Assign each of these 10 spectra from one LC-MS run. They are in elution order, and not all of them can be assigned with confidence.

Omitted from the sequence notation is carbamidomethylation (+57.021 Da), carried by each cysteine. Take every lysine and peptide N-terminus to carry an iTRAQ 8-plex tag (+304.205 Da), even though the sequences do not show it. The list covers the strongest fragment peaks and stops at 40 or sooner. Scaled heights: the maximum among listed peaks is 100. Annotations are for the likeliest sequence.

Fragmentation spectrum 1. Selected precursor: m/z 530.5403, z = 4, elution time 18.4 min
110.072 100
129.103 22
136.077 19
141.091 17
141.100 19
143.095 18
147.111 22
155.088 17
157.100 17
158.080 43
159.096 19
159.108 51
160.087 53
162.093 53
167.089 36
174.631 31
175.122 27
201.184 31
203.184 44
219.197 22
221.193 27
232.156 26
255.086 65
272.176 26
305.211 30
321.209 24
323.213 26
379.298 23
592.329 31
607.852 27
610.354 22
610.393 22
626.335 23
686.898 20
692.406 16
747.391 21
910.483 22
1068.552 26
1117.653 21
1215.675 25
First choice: no reliable match
Precursor neutral mass: 2118.132 Da

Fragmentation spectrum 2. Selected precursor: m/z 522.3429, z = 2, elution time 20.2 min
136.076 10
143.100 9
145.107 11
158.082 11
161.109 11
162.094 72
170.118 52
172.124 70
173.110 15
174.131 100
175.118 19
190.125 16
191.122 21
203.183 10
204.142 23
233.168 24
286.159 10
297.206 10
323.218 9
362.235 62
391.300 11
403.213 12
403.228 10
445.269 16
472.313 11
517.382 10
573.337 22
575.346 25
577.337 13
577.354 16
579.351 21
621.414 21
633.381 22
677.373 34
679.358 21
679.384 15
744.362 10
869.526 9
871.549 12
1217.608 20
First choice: none found
Precursor neutral mass: 1042.671 Da

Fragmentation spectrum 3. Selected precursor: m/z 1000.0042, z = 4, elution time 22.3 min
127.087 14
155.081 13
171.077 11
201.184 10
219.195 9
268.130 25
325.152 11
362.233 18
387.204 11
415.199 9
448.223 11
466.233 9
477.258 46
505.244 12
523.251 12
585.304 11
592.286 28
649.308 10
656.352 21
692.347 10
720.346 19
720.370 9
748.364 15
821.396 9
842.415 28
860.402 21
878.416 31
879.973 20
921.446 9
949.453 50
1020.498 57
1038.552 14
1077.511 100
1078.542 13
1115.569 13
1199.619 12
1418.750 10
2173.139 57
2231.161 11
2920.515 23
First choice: unknown
Precursor neutral mass: 3995.988 Da

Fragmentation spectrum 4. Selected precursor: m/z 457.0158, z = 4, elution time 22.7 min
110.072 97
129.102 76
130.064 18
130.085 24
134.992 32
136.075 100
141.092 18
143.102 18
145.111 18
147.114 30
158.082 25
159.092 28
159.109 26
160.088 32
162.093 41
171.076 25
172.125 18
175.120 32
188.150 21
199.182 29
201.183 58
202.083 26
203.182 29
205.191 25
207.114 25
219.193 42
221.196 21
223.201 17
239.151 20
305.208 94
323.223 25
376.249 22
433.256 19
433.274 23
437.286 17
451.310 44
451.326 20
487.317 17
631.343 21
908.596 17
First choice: no reliable match
Precursor neutral mass: 1824.034 Da

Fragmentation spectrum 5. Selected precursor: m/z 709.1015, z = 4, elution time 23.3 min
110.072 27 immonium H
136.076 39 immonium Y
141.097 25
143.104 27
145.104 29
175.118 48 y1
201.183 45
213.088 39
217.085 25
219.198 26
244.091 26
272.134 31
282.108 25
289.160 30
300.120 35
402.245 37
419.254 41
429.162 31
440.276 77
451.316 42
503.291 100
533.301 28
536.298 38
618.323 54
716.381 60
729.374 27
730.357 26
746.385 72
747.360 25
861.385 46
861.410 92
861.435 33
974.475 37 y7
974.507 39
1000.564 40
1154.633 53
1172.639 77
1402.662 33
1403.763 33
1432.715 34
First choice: ANIIAYHDSIMNPDYNVEFFR
Confidence: 40%
Alternative assignments: DTYFLSSEECITAGDFQNK (prob. 15%)
Precursor neutral mass: 2832.377 Da

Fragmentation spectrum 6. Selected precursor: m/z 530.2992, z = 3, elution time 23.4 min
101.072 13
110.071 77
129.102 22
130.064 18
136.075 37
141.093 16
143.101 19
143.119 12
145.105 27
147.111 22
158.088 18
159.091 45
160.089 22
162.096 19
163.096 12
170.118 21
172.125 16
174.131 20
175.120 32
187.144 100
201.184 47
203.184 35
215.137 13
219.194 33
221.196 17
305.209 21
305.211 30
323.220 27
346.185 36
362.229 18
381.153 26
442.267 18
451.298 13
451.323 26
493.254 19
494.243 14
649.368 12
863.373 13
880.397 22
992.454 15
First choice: unknown
Precursor neutral mass: 1587.876 Da

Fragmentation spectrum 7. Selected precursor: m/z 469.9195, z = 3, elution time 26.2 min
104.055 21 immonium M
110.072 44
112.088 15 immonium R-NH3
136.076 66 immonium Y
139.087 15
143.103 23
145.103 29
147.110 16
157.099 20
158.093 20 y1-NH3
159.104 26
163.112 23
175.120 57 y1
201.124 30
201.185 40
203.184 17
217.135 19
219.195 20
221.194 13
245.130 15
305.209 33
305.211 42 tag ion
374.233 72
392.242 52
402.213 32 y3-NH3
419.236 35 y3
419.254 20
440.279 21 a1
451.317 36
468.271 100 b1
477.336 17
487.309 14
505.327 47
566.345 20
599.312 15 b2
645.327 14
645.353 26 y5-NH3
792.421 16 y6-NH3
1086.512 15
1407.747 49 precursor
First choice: YMFSRPFR
Confidence: 65%
Alternative assignments: none
Precursor neutral mass: 1406.737 Da

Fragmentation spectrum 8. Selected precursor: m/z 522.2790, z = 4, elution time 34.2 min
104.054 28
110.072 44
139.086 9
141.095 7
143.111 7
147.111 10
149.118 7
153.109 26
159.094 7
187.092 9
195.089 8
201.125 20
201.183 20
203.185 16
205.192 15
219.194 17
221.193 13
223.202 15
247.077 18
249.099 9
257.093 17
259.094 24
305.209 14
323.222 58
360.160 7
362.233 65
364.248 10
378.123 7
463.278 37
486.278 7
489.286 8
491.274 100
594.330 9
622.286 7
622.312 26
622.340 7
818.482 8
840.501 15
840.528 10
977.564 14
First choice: not identified
Precursor neutral mass: 2085.087 Da

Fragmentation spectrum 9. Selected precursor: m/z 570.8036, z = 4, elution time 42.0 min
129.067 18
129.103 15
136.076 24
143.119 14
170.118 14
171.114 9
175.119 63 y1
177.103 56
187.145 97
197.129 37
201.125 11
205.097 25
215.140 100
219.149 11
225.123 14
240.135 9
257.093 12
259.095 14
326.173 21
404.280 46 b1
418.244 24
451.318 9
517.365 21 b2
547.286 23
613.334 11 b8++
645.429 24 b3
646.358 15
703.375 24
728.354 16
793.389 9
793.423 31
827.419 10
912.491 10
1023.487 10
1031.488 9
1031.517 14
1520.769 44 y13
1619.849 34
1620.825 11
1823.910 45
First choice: VLQDRHGDTALHVACQR
Confidence: 50%
Alternative assignments: VLQGNRFFQNHTRSDR as its M+1 isotope (prob. 10%)
Precursor neutral mass: 2279.185 Da

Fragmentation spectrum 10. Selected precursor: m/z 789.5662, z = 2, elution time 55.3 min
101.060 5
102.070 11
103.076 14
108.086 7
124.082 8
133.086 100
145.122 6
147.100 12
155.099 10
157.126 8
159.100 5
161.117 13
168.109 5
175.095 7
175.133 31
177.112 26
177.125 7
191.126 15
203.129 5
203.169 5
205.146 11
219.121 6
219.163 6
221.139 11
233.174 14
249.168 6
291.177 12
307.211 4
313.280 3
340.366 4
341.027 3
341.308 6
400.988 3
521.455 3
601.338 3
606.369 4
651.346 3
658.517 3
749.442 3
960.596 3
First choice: unknown
Precursor neutral mass: 1577.118 Da

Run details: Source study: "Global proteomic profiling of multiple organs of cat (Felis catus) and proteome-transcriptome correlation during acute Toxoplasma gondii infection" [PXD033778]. This sample is of Felis catus origin. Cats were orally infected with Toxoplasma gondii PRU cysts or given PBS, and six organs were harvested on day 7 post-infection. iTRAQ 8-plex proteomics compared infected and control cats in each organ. Sample details: time: 7 days post-infection. The proteins were cleaved with trypsin. MS used: TripleTOF 5600.